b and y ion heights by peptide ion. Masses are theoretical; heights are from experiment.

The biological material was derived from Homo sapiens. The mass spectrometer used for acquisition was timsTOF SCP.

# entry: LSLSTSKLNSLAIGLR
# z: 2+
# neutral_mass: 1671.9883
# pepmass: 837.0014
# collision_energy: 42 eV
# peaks
"288.203","100" y2;
"345.224","62" y3;
"401.239","71" b4;
"458.309","41" y4;
"502.287","79" b5;
"529.346","58" y5;
"589.319","26" b6;
"642.430","53" y6;
"717.414","22" b7;
"729.462","52" y7;
"830.498","59" b8;
"843.505","39" y8;
"944.541","33" b9;
"956.589","62" y9;
"1084.684","33" y10;
"1171.716","55" y11;
"1272.763","38" y12

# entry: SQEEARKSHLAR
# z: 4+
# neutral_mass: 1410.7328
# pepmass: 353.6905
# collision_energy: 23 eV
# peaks
"246.156","47" y2;
"292.169","39" y5(2+);
"359.240","74" y3;
"469.786","100" y8(2+);
"496.299","9" y4;
"534.307","57" y9(2+);
"583.331","19" y5;
"598.828","64" y10(2+);
"711.426","30" y6

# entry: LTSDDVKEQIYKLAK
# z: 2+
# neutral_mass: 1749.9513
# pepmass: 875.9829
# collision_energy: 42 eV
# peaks
"331.234","44" y3;
"459.329","50" y4;
"532.225","27" b5;
"622.392","61" y5;
"631.293","100" b6;
"863.535","45" y7;
"888.431","27" b8;
"992.578","22" y8;
"1120.672","34" y9;
"1129.573","16" b10

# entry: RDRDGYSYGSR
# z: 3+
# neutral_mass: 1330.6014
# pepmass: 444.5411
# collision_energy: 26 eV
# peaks
"272.135","55" b2;
"300.646","57" b5(2+);
"319.172","26" y3;
"382.178","73" b6(2+);
"428.236","37" b3;
"482.236","30" y4;
"507.225","74" b8(2+);
"535.736","32" b9(2+);
"569.268","100" y5;
"579.252","38" b10(2+);
"588.257","39" y10(2+);
"600.285","15" b5;
"763.348","12" b6;
"789.353","45" y7;
"904.380","32" y8

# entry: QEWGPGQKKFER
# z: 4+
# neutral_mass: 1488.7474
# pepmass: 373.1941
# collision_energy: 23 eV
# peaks
"290.166","38" y4(2+);
"444.188","31" b3;
"446.754","22" y7(2+);
"451.230","48" y3;
"495.280","100" y8(2+);
"523.791","58" y9(2+);
"579.325","40" y4;
"707.420","40" y5

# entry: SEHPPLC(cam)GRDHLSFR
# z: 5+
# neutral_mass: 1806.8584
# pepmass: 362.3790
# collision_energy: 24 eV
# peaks
"322.187","70" y2;
"354.141","40" b3;
"409.219","100" y3;
"522.303","23" y4;
"574.275","49" y9(2+);
"630.817","92" y10(2+);
"659.362","46" y5;
"679.343","64" y11(2+)

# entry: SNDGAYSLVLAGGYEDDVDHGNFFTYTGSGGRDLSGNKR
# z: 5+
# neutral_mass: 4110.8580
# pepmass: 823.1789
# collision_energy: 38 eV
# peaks
"303.214","87" y2;
"317.109","11" b3;
"374.131","100" b4;
"417.257","45" y3;
"445.168","58" b5;
"530.286","77" y10(2+);
"561.310","54" y5;
"573.802","100" y11(2+);
"602.313","38" y12(2+);
"608.231","28" b6;
"652.837","41" y13(2+);
"674.394","53" y6;
"734.369","75" y14(2+);
"784.892","58" y15(2+);
"789.421","33" y7;
"808.347","51" b8;
"907.416","76" b9;
"988.982","45" y18(2+);
"1017.493","39" y19(2+);
"1086.022","34" y20(2+)

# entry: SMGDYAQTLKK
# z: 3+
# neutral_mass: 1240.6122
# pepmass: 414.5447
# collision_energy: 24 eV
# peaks
"275.208","89" y2;
"388.292","38" y3;
"391.128","93" b4;
"489.340","100" y4;
"512.277","93" y9(2+);
"617.398","56" y5;
"688.435","67" y6;
"851.499","14" y7

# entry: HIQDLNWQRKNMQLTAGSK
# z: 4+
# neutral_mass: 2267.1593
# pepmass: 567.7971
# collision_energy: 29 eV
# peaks
"234.145","27" y2;
"251.150","32" b2;
"291.166","40" y3;
"362.203","58" y4;
"379.209","5" b3;
"454.225","43" b7(2+);
"463.251","100" y5;
"494.236","53" b4;
"576.335","60" y6;
"596.305","36" b9(2+);
"607.320","11" b5;
"660.352","35" b10(2+);
"681.370","11" y12(2+);
"704.394","28" y7;
"721.363","26" b6;
"774.409","32" y13(2+);
"831.431","24" y14(2+);
"835.434","45" y8;
"846.923","28" b13(2+);
"1009.515","26" y17(2+)

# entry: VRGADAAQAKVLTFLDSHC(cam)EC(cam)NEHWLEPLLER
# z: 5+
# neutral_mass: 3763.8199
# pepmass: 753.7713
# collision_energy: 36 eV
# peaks
"314.195","52" y5(2+);
"321.172","32" b7(2+);
"384.235","16" b4;
"385.201","26" b8(2+);
"417.246","13" y3;
"484.767","24" b10(2+);
"499.262","34" b5;
"528.298","28" y8(2+);
"530.330","16" y4;
"534.301","79" b11(2+);
"570.299","10" b6;
"590.844","32" b12(2+);
"596.827","43" y9(2+);
"627.382","73" y5;
"641.337","34" b7;
"641.367","28" b13(2+);
"714.902","47" b14(2+);
"756.425","100" y6;
"769.395","55" b8;
"771.444","22" b15(2+);
"798.385","34" y12(2+);
"828.957","18" b16(2+);
"840.432","35" b9;
"862.907","24" y13(2+);
"869.509","65" y7;
"942.922","12" y14(2+);
"968.527","20" b10;
"1011.451","24" y15(2+);
"1054.968","23" y16(2+);
"1055.588","27" y8;
"1067.596","18" b11;
"1180.680","24" b12;
"1192.647","17" y9

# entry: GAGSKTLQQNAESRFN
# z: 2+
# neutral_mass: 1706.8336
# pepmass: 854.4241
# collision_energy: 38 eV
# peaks
"502.262","81" b6;
"615.346","49" b7;
"723.342","37" y6;
"743.405","100" b8;
"965.444","30" y8

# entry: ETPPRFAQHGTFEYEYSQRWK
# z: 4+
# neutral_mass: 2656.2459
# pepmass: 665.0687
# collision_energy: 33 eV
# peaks
"231.098","73" b2;
"333.192","45" y2;
"352.696","17" y5(2+);
"489.293","36" y3;
"561.278","75" b10(2+);
"580.280","30" y8(2+);
"611.802","100" b11(2+);
"617.352","9" y4;
"685.336","54" b12(2+);
"704.384","54" y5;
"718.336","9" y10(2+);
"797.370","51" y12(2+);
"799.410","27" b7;
"867.447","46" y6;
"895.910","70" b15(2+);
"927.468","8" b8;
"1159.553","21" y8

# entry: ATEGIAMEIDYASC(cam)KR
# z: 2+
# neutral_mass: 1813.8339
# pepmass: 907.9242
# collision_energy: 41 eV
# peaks
"302.135","44" b3;
"303.214","33" y2;
"359.156","100" b4;
"463.245","26" y3;
"472.240","37" b5;
"543.277","44" b6;
"621.314","25" y5;
"674.318","32" b7;
"784.377","46" y6;
"803.360","21" b8;
"899.404","15" y7;
"1272.571","36" y10

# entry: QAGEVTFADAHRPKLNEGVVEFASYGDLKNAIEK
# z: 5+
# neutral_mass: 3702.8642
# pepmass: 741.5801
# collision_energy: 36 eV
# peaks
"276.155","57" y2;
"389.239","53" y3;
"408.253","64" y7(2+);
"460.277","12" y4;
"494.277","42" y9(2+);
"574.320","40" y5;
"575.809","57" y10(2+);
"619.325","64" y11(2+);
"642.310","56" b12(2+);
"690.836","80" b13(2+);
"702.414","72" y6;
"728.378","55" y13(2+);
"792.899","57" y14(2+);
"804.389","8" b8;
"811.426","100" b15(2+);
"987.547","31" y9;
"1150.610","10" y10;
"1237.642","45" y11